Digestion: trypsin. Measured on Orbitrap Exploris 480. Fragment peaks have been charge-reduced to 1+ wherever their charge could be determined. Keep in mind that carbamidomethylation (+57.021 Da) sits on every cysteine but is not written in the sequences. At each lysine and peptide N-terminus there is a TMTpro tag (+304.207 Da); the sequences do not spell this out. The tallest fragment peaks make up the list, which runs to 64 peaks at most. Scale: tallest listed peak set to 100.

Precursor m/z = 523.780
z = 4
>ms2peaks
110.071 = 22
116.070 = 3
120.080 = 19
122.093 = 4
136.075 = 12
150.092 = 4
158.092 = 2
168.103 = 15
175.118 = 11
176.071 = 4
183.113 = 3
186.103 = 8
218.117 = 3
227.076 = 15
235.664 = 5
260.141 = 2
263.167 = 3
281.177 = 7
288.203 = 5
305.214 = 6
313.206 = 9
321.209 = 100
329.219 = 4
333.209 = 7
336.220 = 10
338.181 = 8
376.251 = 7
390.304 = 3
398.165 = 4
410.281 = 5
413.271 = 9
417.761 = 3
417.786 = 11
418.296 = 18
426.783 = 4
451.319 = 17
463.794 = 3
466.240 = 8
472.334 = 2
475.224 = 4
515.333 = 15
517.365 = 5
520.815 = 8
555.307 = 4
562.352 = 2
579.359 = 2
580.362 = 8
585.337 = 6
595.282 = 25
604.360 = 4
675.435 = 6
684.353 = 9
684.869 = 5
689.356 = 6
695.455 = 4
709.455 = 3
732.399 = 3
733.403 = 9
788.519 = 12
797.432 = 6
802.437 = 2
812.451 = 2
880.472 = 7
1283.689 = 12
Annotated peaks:
175.12	y1 +R
338.18	y2 +Y
466.24	y3 +Q
595.28	y4 +E
418.30	b1 +L
517.37	b2 +V
675.44	b4 +TG
788.52	b5 +I
1283.69	b9
158.09	y1-NH3
684.35	b10-NH3^2+
390.30	a1
110.07	imm. H
136.08	imm. Y
305.21	tag ion
Proposed sequence: LVTGIHNEDTIEQYR (near certain)
Elemental formula: C85[13C]7H147N23[15N]2O30
Calculated mass: 2091.0921 Da
Matched intensity: 29%
Cleavages seen: 9 of 14
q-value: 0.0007